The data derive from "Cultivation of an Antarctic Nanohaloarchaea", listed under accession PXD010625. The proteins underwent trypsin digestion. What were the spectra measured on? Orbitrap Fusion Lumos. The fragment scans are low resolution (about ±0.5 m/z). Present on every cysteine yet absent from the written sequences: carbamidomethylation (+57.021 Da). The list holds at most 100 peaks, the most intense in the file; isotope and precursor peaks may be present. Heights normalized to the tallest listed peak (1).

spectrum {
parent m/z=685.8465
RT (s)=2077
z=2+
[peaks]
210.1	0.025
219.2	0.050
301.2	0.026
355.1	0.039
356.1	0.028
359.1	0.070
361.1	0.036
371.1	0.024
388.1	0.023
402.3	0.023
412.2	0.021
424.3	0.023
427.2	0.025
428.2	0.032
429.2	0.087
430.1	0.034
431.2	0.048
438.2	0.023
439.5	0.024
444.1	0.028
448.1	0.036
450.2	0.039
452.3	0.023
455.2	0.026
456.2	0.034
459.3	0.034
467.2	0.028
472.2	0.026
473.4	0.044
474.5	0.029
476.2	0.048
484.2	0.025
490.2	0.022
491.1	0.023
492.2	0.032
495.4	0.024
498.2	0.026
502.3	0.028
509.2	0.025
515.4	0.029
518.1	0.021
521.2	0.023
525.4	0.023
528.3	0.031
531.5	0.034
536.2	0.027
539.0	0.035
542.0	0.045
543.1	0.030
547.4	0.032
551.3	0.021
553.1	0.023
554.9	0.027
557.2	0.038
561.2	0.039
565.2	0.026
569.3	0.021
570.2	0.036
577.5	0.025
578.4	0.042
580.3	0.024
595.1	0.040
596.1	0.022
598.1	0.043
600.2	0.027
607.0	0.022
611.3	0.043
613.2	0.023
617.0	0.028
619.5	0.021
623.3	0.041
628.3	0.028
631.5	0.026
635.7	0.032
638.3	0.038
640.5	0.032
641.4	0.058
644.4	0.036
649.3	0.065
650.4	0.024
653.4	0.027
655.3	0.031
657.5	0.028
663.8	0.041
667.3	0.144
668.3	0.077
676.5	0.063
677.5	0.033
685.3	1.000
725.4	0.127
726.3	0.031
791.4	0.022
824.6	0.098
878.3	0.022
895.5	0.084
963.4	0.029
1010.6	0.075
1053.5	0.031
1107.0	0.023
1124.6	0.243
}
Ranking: {"FVNDAVFQQFR": "very strong"}
Mods: none
Formula: C64H91N17O17
Calculated monoisotopic mass: 1369.6779 Da
Mass error: +0.4 ppm
Matched intensity: 20%
Measured neutral mass: 1369.678 Da
Peak assignments: a2 (219.2) | b3 (361.1) | y3 (450.2) | b4-NH3 (459.3) | b4 (476.2) | b5 (547.4) | y4 (578.4) | b6-H2O (628.3) | y5 (725.4) | y5 13C (726.3) | y6 (824.6) | y7 (895.5) | y8 (1010.6) | y9 (1124.6)